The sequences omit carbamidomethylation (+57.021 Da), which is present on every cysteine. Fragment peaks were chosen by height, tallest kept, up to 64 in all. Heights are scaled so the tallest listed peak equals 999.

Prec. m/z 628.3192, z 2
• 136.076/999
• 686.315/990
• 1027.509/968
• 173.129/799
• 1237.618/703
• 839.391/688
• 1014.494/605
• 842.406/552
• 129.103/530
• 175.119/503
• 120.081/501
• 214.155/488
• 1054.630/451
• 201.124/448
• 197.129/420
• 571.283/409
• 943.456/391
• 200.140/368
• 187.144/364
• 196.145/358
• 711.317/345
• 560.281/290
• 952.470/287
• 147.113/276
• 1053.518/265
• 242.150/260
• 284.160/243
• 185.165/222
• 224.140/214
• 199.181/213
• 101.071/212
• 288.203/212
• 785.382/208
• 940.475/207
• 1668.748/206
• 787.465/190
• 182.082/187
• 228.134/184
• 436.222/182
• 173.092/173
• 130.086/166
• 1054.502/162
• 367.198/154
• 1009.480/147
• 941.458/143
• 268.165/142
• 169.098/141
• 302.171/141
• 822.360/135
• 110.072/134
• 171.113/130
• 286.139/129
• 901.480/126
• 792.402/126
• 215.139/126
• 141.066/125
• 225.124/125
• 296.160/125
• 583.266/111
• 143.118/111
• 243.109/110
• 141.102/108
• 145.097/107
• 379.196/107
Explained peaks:
| m/z | ion |
|---|---|
| 147.113 | y1 +K |
| 367.198 | y3 +GY |
| 571.283 | y5 +GF |
| 686.315 | y6 +N[+0.9840] |
| 785.382 | y7 +V |
| 842.406 | y8 +G |
| 943.456 | y9 +T |
| 1014.494 | y10 +A |
| 242.150 | b2 +QL |
| 129.103 | y1-H2O |
| 130.086 | y1-NH3 |
| 224.140 | b2-H2O |
| 225.124 | b2-NH3 |
| 296.160 | b3-NH3 |
| 101.071 | a1 |
| 214.155 | a2 |
| 120.081 | imm. F |
| 136.076 | imm. Y |
Likeliest peptide: QLATGVN[+0.9840]GFGYK
Match confidence: 99%
Close rivals: -
Monoisotopic mass: 1254.6245 Da | Precursor mass error: -0.5 ppm | Cleavages seen: 8 of 11 | Protein match: Peptidyl-prolyl cis-trans isomerase (Tb07.26A24.370, Q57X93) | Neutral mass: 1254.624 Da | Order not fixed by the main ion series: Q1-L2, G8-F9, G10-Y11

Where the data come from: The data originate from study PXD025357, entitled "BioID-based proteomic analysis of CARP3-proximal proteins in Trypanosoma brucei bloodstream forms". The sample material stems from Trypanosoma brucei. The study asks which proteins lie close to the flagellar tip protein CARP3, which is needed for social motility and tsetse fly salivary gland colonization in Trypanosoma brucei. Sample details: material: cells; time: bloodstream form. The proteins underwent trypsin digestion. The spectra were recorded on Q Exactive. The software merged each recognised isotope cluster into one peak at charge 1.